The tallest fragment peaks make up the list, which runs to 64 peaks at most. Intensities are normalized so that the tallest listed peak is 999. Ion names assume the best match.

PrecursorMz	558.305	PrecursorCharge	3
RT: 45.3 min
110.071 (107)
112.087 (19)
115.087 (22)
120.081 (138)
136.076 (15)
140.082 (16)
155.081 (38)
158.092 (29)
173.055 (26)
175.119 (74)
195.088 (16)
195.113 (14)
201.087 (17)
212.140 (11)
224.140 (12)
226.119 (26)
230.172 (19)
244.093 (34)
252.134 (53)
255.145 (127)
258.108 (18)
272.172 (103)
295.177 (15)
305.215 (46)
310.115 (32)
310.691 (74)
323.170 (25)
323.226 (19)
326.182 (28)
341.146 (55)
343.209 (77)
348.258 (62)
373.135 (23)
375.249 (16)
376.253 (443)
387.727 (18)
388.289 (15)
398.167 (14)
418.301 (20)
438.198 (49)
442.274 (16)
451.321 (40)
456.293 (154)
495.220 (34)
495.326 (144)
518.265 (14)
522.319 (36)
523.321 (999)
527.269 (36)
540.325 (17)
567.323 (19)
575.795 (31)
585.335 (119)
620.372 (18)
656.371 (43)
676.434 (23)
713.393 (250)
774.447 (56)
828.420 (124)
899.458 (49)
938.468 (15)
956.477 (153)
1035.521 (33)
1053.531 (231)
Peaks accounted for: 175.12 -> y1+ +R, 272.17 -> y2+ +P, 343.21 -> y3+ +A, 456.29 -> y4+ +L, 585.34 -> y5+ +E, 656.37 -> y6+ +A, 713.39 -> y7+ +G, 828.42 -> y8+ +D, 899.46 -> y9+ +A, 956.48 -> y10+ +G, 1053.53 -> y11+ +P, 527.27 -> y11++, 575.80 -> y12++ +P, 376.25 -> b1+ +(+304.21)-A, 523.32 -> b2+ +F, 620.37 -> b3+ +P, 774.45 -> b5+ +PG, 158.09 -> y1-NH3+, 255.15 -> y2-NH3+, 326.18 -> y3-NH3+, 567.32 -> y5-H2O+, 938.47 -> y10-H2O+, 1035.52 -> y11-H2O+, 518.27 -> y11-H2O++, 348.26 -> a1+, 495.33 -> a2+, 155.08 -> internal PG, 173.06 -> internal DG, 195.11 -> internal PP, 201.09 -> internal AE, 226.12 -> internal PGA, 244.09 -> internal GAD, 252.13 -> internal PPG, 258.11 -> internal GAE, 323.17 -> internal PPGA, 341.15 -> internal PGAD, 373.14 -> internal DGAE, 398.17 -> internal PGADG, 438.20 -> internal PPGAD, 495.22 -> internal PPGADG, 112.09 -> imm(R-NH3), 120.08 -> imm(F), 305.22 -> intact tag
Candidate: (+304.21)-AFPPGADGAELAPR (near certain)
Modifications: a TMTpro tag on the N-terminus
Chemical formula: C69[13C]7H118N18[15N]2O22
Explained intensity: 88%
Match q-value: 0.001
Protein match: Coiled-coil domain-containing protein 117 (CCDC117, Q8IWD4)
Location: 31-44
Neutral mass: 1671.893 Da
Order not fixed by the main ion series: none

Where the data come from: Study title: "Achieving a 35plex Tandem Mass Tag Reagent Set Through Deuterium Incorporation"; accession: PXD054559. Derived from Homo sapiens. Recorded for this sample: material: cells. Digestion was done with trypsin. Fragmentation by HCD.